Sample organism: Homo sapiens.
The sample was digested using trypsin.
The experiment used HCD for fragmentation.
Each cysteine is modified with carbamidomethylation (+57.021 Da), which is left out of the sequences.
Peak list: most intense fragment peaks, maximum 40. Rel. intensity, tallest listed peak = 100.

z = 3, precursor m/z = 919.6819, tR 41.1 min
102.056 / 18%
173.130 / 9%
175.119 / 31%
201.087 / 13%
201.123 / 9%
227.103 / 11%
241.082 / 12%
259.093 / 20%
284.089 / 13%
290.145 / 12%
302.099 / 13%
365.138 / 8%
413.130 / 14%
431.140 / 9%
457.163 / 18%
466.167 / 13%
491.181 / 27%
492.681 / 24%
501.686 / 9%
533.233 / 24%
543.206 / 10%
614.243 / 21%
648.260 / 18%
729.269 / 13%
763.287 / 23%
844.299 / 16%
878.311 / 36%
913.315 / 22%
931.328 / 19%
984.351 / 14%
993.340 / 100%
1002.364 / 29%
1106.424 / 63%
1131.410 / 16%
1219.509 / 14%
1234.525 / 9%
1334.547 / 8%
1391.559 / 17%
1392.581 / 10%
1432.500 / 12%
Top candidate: [Acetyl]-M[Oxidation]ESEGGADDSAEEGDLLDDDDNEDR
Probability correct: 90%
Mods: acetylation on the N-terminus and oxidation on M1; Explained intensity: 55%; Protein: Heterogeneous nuclear ribonucleoproteins C1/C2 (HNRNPC, P07910); Protein positions: 251-275; Taxon: Homo sapiens; Observed mass: 2756.024 Da; Stretches of unproven order: M1-E13, N22-E23
Peak assignments:
- y8, 993.340
- y9, 1106.424
- y7, 878.311
- y1, 175.119
- y4, 533.233
- y6, 763.287
- internal-EE, 259.093
- imm(E), 102.056
- y5, 648.260
- y12, 1391.559
- y10, 1219.509
- internal-ADD, 302.099
- internal-AE, 201.087
- y2, 290.145
- internal-EE-H2O, 241.082
- internal-EEGD, 431.140
- y11, 1334.547